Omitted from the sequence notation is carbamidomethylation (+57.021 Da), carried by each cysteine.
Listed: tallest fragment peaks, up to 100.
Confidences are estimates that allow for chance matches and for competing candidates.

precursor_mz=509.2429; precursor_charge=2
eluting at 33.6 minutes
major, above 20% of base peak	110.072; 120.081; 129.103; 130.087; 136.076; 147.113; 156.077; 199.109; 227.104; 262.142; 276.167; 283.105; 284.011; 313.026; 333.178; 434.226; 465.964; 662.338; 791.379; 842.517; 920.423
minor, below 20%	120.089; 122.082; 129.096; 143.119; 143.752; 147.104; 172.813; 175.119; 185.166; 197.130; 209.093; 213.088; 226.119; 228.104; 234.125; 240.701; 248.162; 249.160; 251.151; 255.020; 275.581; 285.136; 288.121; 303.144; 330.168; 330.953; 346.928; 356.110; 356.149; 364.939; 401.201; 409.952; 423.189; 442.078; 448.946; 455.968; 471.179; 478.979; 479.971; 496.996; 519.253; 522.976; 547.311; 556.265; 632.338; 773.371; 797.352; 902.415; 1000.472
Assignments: 129.103 y1-H2O, 130.087 y1-NH3, 147.113 y1, 199.109 a2, 209.093 b2-H2O, 227.104 b2, 262.142 y2, 288.121 internal TAD, 330.168 internal DLT, 333.178 y3, 356.149 b3, 434.226 y4, 471.179 b4, 547.311 y5, 662.338 y6, 773.371 y7-H2O, 791.379 y7, 902.415 y8-H2O, 920.423 y8
ID: PEEDLTADK, 0.99
Formula: C42H68N10O19 | Theoretical neutral mass: 1016.4662 Da | Precursor error: +4.9 ppm

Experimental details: Sampled organism(s): Homo sapiens. The spectra were recorded with HCD fragmentation.